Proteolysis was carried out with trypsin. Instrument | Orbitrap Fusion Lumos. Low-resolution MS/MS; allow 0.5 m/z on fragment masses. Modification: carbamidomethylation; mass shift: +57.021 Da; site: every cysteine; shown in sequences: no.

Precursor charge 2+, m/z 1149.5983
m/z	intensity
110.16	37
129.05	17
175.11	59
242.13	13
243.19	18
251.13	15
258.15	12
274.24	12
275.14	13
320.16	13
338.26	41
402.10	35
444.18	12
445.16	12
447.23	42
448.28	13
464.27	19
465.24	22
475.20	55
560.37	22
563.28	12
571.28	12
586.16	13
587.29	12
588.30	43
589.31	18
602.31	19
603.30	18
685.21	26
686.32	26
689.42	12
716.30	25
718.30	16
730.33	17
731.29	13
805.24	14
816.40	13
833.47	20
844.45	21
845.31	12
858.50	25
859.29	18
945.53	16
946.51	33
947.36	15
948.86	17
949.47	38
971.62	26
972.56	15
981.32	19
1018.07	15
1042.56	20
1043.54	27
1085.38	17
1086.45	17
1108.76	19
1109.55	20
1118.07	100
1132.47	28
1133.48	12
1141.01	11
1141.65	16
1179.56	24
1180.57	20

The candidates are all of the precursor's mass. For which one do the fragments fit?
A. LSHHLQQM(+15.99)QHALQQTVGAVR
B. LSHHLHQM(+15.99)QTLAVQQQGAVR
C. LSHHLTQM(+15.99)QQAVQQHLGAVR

A, which is LSHHLQQM(+15.99)QHALQQTVGAVR. The matched b and y ions number 16 for A, 9 for B and 10 for C.

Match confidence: high
Annotated peaks: 175.11 = y1, 475.20 = b4, 588.30 = b5, 447.23 = a4, 338.26 = b3, 949.47 = b16 2+, 110.16 = immonium H, 402.10 = y4, 971.62 = y9, 716.30 = b6, 858.50 = y8, 1179.56 = y11, 560.37 = a5, 844.45 = b7, 1042.56 = y10, 1180.57 = y11 M+1, 602.31 = y6, 589.31 = b5 M+1, 730.33 = y7, 972.56 = y9 M+1, 320.16 = b3-H2O, 816.40 = a7, 274.24 = y2, 845.31 = b7 M+1